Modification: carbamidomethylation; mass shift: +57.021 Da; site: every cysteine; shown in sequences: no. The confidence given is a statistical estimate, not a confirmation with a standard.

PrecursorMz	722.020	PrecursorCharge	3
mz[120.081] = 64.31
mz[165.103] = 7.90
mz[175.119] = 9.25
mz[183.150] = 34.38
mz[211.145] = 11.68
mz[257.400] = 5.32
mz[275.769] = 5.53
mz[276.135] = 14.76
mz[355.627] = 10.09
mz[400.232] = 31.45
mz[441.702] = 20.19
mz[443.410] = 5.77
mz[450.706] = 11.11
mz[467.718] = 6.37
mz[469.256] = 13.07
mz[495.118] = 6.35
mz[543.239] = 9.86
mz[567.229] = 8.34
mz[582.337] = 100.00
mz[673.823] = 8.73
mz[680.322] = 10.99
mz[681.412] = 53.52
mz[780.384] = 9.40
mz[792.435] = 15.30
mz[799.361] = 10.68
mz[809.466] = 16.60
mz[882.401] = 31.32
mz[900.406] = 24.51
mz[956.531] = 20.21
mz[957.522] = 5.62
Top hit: TPNTEQQTPLFQVIS(ph)PQR
Est. probability: 0.99
Not ruled out: none
Backbone bonds with an ion: 7 of 17; Species: Homo sapiens; Order not fixed by the main ion series: T1-E5, P9-V13, P16-Q17
Assigned peaks:
| m/z | ion |
|---|---|
| 582.337 | y5-H3PO4 |
| 120.081 | immonium F |
| 681.412 | y6-H3PO4 |
| 183.150 | int. PL-CO |
| 400.232 | y3 |
| 882.401 | b8-H2O |
| 900.406 | b8 |
| 956.531 | y8-H3PO4 |
| 809.466 | y7-H3PO4 |
| 276.135 | int. FQ |
| 469.256 | y4-H3PO4 |
| 211.145 | int. PL |
| 680.322 | y5 |
| 799.361 | b7 |
| 543.239 | b5 |
| 175.119 | y1 |
| 567.229 | y4 |

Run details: The sample derives from Homo sapiens. Conditions of this sample: strain: Nalm-6; material: leukaemia cells isolated from co-culture; health: acute lymphoblastic leukaemia; medium: RPMI 1640 with 10% FBS; extract: phosphopeptides (TiO2 enrichment). Proteins were proteolysed with trypsin. Instrument for these spectra: Q Exactive.